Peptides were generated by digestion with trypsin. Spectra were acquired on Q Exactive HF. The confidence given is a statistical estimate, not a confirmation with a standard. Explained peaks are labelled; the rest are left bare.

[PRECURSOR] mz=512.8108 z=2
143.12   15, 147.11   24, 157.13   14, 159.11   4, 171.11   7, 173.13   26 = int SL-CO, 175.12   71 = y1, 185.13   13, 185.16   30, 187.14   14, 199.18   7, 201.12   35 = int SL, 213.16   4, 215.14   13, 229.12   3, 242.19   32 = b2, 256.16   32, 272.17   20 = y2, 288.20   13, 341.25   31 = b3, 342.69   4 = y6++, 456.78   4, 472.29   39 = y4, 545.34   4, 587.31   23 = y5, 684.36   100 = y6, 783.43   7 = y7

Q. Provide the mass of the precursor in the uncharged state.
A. 1023.607 Da, obtained as 2 × (m/z − 1.00728).

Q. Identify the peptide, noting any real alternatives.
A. IKVPDSLPR
Certainty: 99%

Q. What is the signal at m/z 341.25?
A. For m/z 341.25, the assignment is b3: the first 3 residues (IKV), charge 1+.

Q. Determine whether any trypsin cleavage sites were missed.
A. Missed cleavages: 1; C-terminal to K2.